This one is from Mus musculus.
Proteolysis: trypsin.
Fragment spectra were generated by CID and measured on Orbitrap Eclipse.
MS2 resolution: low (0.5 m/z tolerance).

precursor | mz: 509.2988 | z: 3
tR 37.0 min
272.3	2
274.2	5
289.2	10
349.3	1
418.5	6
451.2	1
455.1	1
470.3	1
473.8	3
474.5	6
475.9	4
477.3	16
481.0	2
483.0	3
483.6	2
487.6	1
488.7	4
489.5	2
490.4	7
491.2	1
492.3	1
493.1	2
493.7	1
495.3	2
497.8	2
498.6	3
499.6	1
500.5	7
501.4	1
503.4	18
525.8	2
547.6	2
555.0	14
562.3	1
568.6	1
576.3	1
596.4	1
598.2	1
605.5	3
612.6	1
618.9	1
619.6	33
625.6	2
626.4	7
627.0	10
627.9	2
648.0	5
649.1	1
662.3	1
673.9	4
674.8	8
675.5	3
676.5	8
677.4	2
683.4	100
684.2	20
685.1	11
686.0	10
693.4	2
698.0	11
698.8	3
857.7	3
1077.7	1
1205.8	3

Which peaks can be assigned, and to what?
y2-17 = 272.3 | y2 = 289.2 | precursor-18^3 = 503.4 | y6^2 or b4^2 = 555.0 | b5^2 = 619.6 | b6^2 = 676.5

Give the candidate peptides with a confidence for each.
(+304.21)-LEK(+304.21)EENR
Estimated confidence: 0.98

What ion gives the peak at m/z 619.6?
At m/z 619.6 the ion is b5^2, which denotes the first 5 residues (LEKEE), charge 2+.

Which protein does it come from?
cAMP-dependent protein kinase type I-beta regulatory subunit (Prkar1b, P12849), residues 57 to 63.

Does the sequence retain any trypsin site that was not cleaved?
Missed cleavages: 1; C-terminal to K3.

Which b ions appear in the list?
b5 and b6.